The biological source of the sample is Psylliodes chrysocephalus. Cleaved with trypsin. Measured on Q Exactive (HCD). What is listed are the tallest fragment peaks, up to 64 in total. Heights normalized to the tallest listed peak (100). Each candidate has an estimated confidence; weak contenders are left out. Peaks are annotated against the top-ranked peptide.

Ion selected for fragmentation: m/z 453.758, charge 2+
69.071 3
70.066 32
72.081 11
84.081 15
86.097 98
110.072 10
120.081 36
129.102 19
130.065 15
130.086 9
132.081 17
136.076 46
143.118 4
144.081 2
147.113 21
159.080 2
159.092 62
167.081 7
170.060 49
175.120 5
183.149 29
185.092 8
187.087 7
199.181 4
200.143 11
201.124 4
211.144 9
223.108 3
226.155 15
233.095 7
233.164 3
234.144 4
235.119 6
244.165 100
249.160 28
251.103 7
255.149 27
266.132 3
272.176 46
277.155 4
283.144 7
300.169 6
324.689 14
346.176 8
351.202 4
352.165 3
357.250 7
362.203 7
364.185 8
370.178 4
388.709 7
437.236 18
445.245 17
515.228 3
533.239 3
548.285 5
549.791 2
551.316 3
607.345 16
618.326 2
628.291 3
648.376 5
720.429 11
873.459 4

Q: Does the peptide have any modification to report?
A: The answer is no.

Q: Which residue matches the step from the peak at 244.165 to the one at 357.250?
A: The residue mass of leucine or isoleucine (L/I) is 113.084, which matches the gap of 113.085.

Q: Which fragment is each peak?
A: y1 +K at 147.11, y2 +P at 244.17, y3 +I at 357.25, y5 +SY at 607.35, y6 +L at 720.43, b2 +WL at 300.17, y1-H2O at 129.10, y1-NH3 at 130.09, y2-H2O at 226.16, a2 at 272.18, precursor-NH3++ at 445.25, internal-IP-CO at 183.15, internal-LS at 201.12, internal-IP at 211.14, internal-SY-CO at 223.11, internal-YI-CO at 249.16, internal-SY at 251.10, internal-YI at 277.16, internal-LSY-H2O at 346.18, internal-LSY at 364.19, imm. P at 70.07, imm. K-NH3 at 84.08, imm. L/I at 86.10, imm. Y at 136.08, imm. W at 159.09

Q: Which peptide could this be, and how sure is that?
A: WLSYIPK
Confidence: 0.99

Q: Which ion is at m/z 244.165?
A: Ion: y2. m/z: 244.165. Corresponds to the last 2 residues (PK), charge 1+.

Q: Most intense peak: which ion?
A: The peak at m/z 244.165 is assigned to y2, which represents the last 2 residues (PK), charge 1+.

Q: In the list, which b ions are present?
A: b2.